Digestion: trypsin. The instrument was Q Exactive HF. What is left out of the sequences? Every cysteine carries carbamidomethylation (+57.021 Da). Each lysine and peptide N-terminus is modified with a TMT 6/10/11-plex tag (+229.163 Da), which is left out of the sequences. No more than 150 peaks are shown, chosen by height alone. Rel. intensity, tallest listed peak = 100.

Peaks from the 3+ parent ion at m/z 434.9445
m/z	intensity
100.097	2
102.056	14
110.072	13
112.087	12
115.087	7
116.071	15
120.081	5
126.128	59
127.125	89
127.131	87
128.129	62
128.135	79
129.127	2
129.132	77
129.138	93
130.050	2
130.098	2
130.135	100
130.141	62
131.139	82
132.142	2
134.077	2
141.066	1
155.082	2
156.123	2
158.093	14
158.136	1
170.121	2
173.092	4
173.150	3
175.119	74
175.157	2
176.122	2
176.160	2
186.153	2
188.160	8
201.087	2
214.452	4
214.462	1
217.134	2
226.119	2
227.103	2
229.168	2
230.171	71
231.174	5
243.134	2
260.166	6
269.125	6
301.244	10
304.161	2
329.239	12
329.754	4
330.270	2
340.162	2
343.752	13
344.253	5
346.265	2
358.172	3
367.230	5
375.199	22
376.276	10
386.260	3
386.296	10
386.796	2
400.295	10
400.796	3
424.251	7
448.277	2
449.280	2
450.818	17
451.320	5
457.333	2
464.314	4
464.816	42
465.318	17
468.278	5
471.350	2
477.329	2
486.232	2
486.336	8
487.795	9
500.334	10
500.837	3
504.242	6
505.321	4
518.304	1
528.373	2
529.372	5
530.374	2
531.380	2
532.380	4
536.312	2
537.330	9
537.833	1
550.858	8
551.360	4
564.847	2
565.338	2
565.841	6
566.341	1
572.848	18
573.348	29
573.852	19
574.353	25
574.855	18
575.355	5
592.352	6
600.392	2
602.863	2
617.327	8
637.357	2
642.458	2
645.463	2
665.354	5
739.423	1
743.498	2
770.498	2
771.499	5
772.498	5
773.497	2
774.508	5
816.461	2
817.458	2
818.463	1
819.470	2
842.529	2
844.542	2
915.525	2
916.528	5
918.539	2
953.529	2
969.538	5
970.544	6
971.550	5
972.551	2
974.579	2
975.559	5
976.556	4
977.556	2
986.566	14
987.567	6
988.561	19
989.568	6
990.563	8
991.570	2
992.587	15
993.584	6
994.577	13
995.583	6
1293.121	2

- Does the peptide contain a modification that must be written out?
  No.

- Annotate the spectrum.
  y1 175.119, y2 304.161, y3 375.199, y4 504.242, y5 617.327, y6 974.579, y6 2+ 487.795, b1 329.239, b2 2+ 343.752, b3 2+ 400.295, b4 2+ 464.816, b5 2+ 500.334, y1-NH3 158.093, y3-NH3 358.172, y4-H2O 486.232, a1 301.244, internal KLE 600.392, immonium E 102.056, immonium R-NH3 112.087, cleaved tag 230.171, tag reporter 126.128, tag reporter 127.125, tag reporter 127.131, tag reporter 128.129, tag reporter 128.135, tag reporter 129.127, tag reporter 129.132, tag reporter 129.138, tag reporter 130.135, tag reporter 130.141, tag reporter 131.139, tag reporter iso1 132.142, y1 iso1 176.122, cleaved tag iso1 231.174, b2 2+ iso1 344.253, b3 2+ iso1 400.796, b4 2+ iso1 465.318, b5 2+ iso1 500.837

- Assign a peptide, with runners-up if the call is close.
  VKLEAER (secure)

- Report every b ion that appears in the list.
  b1, b2, b3, b4 and b5.